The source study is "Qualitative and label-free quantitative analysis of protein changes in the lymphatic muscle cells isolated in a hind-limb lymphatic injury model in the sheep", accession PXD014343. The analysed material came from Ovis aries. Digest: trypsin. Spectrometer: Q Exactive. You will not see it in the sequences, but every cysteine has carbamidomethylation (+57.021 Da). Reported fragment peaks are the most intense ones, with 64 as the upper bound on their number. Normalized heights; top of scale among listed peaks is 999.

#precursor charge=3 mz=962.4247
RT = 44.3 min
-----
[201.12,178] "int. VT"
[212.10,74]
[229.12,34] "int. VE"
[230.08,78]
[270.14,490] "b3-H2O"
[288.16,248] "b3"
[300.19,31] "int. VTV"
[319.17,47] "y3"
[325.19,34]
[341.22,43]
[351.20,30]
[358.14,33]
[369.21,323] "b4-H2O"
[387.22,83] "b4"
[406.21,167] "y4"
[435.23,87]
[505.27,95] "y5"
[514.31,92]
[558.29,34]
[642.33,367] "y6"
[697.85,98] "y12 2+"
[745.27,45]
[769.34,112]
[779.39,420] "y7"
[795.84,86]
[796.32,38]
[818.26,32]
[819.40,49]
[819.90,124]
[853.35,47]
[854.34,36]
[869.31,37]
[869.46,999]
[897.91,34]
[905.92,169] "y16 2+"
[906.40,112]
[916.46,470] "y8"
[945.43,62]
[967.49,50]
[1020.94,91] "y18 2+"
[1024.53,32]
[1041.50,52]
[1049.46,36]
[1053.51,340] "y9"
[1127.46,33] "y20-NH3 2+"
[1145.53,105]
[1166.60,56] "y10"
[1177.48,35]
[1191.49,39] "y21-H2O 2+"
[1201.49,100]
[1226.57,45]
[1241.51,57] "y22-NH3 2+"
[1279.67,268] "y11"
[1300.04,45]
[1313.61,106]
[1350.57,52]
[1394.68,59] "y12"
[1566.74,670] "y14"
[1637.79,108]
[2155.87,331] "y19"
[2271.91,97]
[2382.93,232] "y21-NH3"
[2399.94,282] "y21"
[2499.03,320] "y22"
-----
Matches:
1. SVTVVEDDDDEDGDDLLHHHHVSGSR: 99%
PTMs: none
Formula: C117H177N37O49
Theoretical neutral mass: 2884.2496 Da
Precursor mass error: +0.9 ppm
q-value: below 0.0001
Observed mass: 2884.252 Da